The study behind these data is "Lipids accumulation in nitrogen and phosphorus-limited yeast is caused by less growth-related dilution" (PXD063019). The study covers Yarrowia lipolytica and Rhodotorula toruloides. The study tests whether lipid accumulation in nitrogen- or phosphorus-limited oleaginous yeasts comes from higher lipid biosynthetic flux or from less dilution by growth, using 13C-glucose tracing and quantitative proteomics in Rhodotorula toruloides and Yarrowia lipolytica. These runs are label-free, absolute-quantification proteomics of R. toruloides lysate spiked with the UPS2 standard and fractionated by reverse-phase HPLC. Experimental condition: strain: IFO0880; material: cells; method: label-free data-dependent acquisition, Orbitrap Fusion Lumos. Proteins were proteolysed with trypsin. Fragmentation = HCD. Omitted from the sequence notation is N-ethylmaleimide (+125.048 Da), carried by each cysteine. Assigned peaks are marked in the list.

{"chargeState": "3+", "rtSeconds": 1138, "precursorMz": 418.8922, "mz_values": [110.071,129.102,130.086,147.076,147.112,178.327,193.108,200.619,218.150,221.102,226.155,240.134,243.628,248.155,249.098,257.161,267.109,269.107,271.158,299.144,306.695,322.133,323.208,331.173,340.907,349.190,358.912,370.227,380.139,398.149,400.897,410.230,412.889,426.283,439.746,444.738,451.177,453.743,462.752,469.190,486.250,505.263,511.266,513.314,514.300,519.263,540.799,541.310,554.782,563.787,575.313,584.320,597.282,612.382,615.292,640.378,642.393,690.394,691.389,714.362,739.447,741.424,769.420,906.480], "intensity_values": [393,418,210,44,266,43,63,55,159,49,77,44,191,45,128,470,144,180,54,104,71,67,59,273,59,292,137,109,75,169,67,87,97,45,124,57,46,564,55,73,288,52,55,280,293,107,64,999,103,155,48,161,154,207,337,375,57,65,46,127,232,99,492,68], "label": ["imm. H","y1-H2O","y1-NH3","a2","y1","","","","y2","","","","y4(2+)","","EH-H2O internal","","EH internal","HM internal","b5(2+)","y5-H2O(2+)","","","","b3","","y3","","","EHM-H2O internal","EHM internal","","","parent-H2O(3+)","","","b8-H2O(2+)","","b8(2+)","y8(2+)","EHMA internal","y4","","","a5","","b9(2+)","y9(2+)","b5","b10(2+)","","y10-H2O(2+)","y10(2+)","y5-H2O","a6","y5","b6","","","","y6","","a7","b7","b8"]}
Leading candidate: SSRPLVEHMAK
P(correct): 0.99
Elemental formula: C53H91N17O16S
Calculated mass: 1253.6550 Da
Precursor mass error: -0.2 ppm
Share of listed intensity explained: 75%
Bond coverage: 9 of 10
Stretches of unproven order: P4-L5